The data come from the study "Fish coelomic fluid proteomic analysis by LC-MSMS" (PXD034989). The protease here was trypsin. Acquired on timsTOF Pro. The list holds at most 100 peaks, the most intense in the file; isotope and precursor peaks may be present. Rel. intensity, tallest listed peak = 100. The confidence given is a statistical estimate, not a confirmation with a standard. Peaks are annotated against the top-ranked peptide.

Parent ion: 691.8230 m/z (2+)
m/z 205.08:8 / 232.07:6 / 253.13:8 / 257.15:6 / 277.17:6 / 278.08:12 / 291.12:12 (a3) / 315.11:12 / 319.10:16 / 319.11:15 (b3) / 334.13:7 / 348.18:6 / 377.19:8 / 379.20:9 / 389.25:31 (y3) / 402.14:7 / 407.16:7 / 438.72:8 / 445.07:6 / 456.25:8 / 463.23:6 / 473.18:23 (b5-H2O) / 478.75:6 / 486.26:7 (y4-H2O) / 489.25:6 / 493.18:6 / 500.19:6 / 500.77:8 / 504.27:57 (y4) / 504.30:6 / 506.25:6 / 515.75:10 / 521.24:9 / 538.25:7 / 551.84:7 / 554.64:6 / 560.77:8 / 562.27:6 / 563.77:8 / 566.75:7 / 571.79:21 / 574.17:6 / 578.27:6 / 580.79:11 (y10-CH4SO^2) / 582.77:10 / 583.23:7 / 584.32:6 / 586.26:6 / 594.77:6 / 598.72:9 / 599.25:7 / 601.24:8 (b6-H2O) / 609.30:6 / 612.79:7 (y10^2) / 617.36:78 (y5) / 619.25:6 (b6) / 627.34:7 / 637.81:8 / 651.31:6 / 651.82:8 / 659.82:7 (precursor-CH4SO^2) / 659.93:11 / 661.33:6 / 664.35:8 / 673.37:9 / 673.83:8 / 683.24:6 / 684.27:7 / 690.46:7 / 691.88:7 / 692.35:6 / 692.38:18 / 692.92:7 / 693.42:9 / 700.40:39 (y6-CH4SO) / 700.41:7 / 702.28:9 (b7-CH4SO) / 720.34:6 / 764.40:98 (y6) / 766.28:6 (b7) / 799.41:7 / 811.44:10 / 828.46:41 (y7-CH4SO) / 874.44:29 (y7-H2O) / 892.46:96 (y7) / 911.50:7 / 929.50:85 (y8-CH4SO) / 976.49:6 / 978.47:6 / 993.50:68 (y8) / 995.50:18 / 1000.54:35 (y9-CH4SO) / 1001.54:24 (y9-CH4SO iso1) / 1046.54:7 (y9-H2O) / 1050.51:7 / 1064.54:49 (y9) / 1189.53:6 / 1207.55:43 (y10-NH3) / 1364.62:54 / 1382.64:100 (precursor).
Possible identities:
1) TGC(cam)ATQM(ox)IDLTR (tentative, 50%)
2) TGC(cam)ATQM(ox)LDLTR (tentative, 50%)